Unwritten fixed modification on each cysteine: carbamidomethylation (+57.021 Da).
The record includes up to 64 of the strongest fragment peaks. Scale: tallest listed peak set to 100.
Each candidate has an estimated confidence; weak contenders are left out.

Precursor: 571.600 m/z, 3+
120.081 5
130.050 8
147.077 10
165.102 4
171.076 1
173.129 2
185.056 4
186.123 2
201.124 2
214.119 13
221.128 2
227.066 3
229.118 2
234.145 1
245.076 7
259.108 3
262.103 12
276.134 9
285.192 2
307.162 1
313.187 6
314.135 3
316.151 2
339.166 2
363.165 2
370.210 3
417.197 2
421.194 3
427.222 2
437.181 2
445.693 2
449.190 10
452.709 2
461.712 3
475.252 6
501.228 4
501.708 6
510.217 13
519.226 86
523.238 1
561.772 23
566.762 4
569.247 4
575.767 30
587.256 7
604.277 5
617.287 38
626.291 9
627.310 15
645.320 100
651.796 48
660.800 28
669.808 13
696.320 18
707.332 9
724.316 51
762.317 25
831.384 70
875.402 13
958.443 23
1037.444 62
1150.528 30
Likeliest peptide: FQSSHHPTDITSLDQ (secure)
Elemental formula: C73H109N21O27 | Monoisotopic mass: 1711.7802 Da | Intensity explained: 56% | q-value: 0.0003 | Protein: Endoplasmin (HSP90B1, P14625) | Location: 512-526 | Taxon: Homo sapiens | Precursor neutral mass: 1711.778 Da | Termini: one end was not made by the enzyme | Residues the ladder does not order: F1-Q2, S4-H5, P7-T8
Peak identities:
y1 147.077
y2 262.103
b2 276.134
b3 363.165
b5 587.256
b6 724.316
b8 2+ 461.712
b9 1037.444
b9 2+ 519.226
b10 1150.528
b10 2+ 575.767
b11 2+ 626.291
b12 2+ 669.808
y1-NH3 130.050
y2-NH3 245.076
y8-NH3 875.402
b2-NH3 259.108
b5-H2O 569.247
b8-H2O 2+ 452.709
b9-H2O 2+ 510.217
b10-H2O 2+ 566.762
b11-H2O 2+ 617.287
b12-H2O 2+ 660.800
a6 696.320
internal SL-CO 173.129
internal SL 201.124
internal DI 229.118
internal PTD 314.135
internal SLD 316.151
internal DITS 417.197
internal PTDI 427.222
internal SSHH 449.190
F immonium 120.081

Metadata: The analysed material came from Homo sapiens. Conditions of this sample: clinical group: ovarian cancer metastasis; extract: ECM enrichment, urea solubilization, trypsin digest. Digest: trypsin. Instrument = Q Exactive.